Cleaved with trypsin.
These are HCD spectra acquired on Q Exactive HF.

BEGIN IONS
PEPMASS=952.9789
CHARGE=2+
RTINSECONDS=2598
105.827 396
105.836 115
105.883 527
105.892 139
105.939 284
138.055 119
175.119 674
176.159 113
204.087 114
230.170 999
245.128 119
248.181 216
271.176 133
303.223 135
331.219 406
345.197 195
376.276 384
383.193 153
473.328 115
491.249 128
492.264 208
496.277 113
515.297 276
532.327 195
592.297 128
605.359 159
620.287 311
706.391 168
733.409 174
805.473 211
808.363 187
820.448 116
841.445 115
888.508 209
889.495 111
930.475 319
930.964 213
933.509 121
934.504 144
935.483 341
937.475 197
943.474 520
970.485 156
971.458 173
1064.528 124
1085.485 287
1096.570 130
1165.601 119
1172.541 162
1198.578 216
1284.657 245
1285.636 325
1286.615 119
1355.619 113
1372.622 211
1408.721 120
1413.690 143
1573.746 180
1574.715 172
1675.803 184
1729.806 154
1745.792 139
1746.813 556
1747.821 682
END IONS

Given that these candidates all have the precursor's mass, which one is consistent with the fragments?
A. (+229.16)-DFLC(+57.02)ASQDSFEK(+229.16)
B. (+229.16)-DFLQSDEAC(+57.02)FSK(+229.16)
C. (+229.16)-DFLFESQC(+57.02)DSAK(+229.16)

(B)
Matching b and y ions: 5 for A, 12 for B and 7 for C.

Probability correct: 95%
Peak annotations: 230.170 tag ion; 345.197 b1; 376.276 y1; 492.264 b2; 605.359 b3; 733.409 b4; 820.448 b5; 841.445 y5; 935.483 b6; 970.485 y6; 1064.528 b7; 1172.541 y8; 1413.690 y10
Probable second peptide in the scan: (+229.16)-TC(+57.02)ESTYNLSSPFLR/2 at m/z 952.47, with 175.119 y1; 491.249 b2; 532.327 y4; 706.391 y6; 1085.485 b7; 1284.657 y11; 1372.622 b10